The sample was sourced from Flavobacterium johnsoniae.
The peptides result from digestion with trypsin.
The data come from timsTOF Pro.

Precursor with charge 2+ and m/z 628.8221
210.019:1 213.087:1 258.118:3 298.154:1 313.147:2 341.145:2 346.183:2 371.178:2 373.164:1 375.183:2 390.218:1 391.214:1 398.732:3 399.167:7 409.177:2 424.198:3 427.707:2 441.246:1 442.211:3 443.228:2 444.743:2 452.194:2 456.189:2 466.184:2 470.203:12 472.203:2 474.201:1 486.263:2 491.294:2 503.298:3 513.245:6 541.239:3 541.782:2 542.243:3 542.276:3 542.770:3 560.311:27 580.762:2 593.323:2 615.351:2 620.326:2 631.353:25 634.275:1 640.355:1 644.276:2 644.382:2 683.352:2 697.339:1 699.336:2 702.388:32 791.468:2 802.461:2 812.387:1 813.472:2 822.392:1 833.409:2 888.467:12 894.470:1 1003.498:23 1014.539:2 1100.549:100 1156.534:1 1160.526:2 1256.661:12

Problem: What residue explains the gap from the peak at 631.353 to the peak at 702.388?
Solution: The gap comes to 71.035. The residue that fits is alanine (A), residue mass 71.037.

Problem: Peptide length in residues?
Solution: 12 residues.

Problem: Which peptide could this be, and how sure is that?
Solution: GVPDWAAGLTNR
ID confidence: 0.99

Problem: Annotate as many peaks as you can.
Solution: 213.087 = int PD, 399.167 = int PDW, 444.743 = y8++, 470.203 = int PDWA, 486.263 = y4-NH3, 503.298 = y4, 541.239 = int PDWAA, 541.782 = y10-H2O++, 560.311 = y5, 631.353 = y6, 697.339 = b7, 702.388 = y7, 888.467 = y8, 1003.498 = y9, 1100.549 = y10

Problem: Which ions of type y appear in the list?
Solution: y4, y5, y6, y7, y8, y9 and y10.